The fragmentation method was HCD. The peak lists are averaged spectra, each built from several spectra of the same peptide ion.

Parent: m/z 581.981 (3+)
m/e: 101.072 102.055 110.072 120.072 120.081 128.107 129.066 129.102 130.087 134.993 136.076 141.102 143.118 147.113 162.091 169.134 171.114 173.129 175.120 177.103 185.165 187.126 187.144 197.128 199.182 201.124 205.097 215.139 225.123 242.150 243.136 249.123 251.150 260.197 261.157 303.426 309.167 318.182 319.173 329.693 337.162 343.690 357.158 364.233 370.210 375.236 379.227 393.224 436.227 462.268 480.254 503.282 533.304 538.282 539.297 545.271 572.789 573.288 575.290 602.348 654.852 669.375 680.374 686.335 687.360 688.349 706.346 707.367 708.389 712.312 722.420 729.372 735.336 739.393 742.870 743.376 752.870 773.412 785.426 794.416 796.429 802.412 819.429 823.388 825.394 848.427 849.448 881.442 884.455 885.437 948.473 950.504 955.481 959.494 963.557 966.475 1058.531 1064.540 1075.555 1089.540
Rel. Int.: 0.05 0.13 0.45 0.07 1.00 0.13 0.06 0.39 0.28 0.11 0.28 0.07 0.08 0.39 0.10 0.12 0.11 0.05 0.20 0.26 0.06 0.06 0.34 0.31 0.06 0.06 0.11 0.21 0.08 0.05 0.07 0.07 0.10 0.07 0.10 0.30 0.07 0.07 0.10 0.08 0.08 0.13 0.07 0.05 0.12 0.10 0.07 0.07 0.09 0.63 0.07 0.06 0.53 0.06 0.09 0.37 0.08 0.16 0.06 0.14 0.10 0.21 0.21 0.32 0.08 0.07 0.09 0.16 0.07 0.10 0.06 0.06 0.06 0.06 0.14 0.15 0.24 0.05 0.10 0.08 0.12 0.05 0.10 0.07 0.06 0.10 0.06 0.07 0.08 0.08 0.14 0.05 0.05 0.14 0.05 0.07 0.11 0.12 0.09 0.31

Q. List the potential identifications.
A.
- GAAHVHLVYGHGGDLLK (99%)

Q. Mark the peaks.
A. 101.072 = a2, 110.072 = Imm-H, 129.066 = b2, 129.102 = y1-18, 130.087 = y1-17, 136.076 = Imm-Y, 147.113 = y1, 187.144 = y3^2, 260.197 = y2, 309.167 = a4, 337.162 = b4, 343.690 = b7^2, 370.210 = y7^2, 393.224 = b8^2, 436.227 = b5, 480.254 = y9^2, 539.297 = y15^3, 573.288 = b6, 602.348 = y6, 654.852 = y12^2, 686.335 = b14^2, 739.393 = y7, 742.870 = b15^2, 743.376 = b15^2 isotope, 785.426 = b8, 796.429 = y8, 959.494 = y9